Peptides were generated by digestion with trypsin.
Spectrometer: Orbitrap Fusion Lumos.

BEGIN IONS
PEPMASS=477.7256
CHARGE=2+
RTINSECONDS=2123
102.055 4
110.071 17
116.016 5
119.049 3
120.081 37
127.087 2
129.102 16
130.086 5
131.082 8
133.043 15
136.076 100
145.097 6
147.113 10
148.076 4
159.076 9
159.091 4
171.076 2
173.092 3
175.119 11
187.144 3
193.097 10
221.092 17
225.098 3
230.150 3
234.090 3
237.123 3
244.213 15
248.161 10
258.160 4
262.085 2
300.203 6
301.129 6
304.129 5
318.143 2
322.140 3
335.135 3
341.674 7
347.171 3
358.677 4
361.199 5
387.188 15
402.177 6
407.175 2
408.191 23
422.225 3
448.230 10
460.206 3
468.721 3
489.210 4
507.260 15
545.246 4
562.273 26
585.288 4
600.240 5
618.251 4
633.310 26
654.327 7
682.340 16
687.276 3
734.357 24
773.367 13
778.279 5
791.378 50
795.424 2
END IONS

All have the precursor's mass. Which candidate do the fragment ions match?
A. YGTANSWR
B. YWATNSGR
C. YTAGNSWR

Option A.

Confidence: near certain
Assigned peaks: int(GT-CO) = 131.082; Y immonium = 136.076; int(TA-CO) = 145.097; int(GT) = 159.076; W immonium = 159.091; int(TA) = 173.092; y1 = 175.119; a2 = 193.097; b2 = 221.092; b3-H2O = 304.129; b3 = 322.140; y6-H2O 2+ = 358.677; y2 = 361.199; y7-H2O 2+ = 387.188; y3 = 448.230; precursor-H2O 2+ = 468.721; b5-H2O = 489.210; y4-NH3 = 545.246; y4 = 562.273; y5 = 633.310; y6 = 734.357; y7-H2O = 773.367; y7 = 791.378
Apparently also in the isolation window: TYHSEC(+57.02)FVC(+57.02)TK, 3+, precursor 477.87. Ions: y1 = 147.113; y2 = 248.161; b3 = 402.177; y3 = 408.191; y4 = 507.260; b5 = 618.251; y5 = 654.327; b6 = 778.279